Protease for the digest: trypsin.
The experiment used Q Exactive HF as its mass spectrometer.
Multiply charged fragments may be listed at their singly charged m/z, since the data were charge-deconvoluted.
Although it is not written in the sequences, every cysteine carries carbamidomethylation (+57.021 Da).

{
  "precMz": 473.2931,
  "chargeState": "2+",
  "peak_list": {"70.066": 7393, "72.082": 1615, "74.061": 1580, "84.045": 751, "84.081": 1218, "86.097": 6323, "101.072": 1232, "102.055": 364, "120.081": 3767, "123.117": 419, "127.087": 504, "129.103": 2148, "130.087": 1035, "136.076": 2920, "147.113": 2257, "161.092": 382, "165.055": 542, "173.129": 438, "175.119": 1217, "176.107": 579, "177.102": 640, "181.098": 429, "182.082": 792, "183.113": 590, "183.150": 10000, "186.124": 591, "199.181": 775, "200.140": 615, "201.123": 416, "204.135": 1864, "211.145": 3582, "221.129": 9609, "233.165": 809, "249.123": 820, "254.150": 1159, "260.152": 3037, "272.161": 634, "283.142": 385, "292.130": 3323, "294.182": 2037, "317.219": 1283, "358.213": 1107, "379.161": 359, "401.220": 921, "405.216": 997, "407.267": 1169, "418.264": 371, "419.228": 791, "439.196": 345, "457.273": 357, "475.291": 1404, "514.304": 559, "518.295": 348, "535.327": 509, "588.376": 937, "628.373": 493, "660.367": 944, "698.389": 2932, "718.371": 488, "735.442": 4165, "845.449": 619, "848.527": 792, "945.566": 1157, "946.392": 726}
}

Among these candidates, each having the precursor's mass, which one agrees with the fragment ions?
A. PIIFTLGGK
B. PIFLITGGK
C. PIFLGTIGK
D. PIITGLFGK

The answer is PIFLGTIGK, option C.

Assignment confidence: 99%
Identified fragments: a(2) 183.150 | imm. P 70.066 | imm. L/I 86.097 | y(7) 735.442 | imm. F 120.081 | b(2) 211.145 | y(1) 147.113 | y(1)-H2O 129.103 | y(2) 204.135 | imm. T 74.061 | y(5) 475.291 | y(3) 317.219 | imm. K-NH3 84.081 | internal LGT-H2O 254.150 | b(3) 358.213 | y(1)-NH3 130.087 | y(6) 588.376 | y(8) 848.527 | internal FLGT 419.228 | internal LGT 272.161 | y(2)-H2O 186.124 | y(4)-NH3++ 201.123 | y(4) 418.264 | y(5)-H2O 457.273